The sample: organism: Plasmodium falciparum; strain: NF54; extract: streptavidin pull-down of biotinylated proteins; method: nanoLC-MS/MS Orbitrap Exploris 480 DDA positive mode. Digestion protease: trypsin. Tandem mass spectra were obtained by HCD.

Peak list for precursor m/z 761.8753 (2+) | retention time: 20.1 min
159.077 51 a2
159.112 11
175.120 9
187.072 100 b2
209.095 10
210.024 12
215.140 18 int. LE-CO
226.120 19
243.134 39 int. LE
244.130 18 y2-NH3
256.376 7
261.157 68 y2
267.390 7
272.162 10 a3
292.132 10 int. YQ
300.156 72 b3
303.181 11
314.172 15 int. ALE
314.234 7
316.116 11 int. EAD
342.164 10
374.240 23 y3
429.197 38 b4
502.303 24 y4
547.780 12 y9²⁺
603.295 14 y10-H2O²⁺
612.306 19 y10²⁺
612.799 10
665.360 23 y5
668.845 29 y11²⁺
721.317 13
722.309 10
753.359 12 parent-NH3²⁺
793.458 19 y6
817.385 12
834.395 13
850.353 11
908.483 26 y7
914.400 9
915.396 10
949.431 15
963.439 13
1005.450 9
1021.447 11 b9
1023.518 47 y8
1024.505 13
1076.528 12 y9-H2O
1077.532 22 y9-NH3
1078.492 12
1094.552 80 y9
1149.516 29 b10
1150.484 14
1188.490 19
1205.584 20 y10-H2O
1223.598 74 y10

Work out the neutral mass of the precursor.
1521.736 Da, calculated as (m/z − 1.00728) × 2.

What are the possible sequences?
DALEADDKYQINK
Posterior probability: 99%

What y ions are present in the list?
y2, y3, y4, y5, y6, y7, y8, y9, y10 and y11.

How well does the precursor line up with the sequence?
Calc. m/z 761.8728, error +3.2 ppm.

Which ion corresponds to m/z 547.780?
The peak at m/z 547.780 is assigned to y9²⁺, which represents the last 9 residues (ADDKYQINK), charge 2+.

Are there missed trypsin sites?
Missed cleavages: 1; C-terminal to K8.